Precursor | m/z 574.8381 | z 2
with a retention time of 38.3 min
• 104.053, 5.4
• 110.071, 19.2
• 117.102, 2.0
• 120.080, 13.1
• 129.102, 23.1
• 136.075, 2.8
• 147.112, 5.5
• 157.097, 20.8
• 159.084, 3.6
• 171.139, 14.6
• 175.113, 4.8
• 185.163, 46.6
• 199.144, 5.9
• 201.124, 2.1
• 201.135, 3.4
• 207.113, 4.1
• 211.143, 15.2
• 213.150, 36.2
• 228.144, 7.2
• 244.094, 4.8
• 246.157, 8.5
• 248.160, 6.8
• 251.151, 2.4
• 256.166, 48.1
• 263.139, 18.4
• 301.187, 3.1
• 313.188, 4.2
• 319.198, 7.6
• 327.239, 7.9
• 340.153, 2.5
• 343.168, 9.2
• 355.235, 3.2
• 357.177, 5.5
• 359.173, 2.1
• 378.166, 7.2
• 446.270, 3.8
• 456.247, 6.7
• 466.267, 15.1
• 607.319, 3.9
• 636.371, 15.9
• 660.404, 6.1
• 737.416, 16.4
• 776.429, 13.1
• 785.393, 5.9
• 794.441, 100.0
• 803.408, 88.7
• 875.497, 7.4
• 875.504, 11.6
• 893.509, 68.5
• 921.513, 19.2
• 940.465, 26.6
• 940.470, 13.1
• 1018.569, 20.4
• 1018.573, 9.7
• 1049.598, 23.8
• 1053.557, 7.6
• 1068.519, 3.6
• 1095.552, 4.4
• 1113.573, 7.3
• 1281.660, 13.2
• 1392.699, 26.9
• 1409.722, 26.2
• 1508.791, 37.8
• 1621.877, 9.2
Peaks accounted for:
m/z 120.08: immonium F
m/z 129.10: a2
m/z 147.11: y1
m/z 157.10: b2
m/z 248.16: y2
m/z 256.17: b3
m/z 301.19: y3-H2O
m/z 313.19: GVVG internal
m/z 319.20: y3
m/z 327.24: a4
m/z 355.24: b4
m/z 466.27: y4
m/z 636.37: y6
m/z 737.42: y7
m/z 776.43: y8-H2O
m/z 794.44: y8
m/z 875.50: y9-H2O
m/z 893.51: y9
m/z 1049.60: y11
Peptide matches:
- VGVVGTGIFATK (0.99)
Modifications: none; Chemical formula: C53H89N13O15; Calculated monoisotopic mass: 1147.6601 Da; Precursor error: +1.3 ppm; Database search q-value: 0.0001; Precursor neutral mass: 1147.662 Da

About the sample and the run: The enzyme used for digestion was trypsin.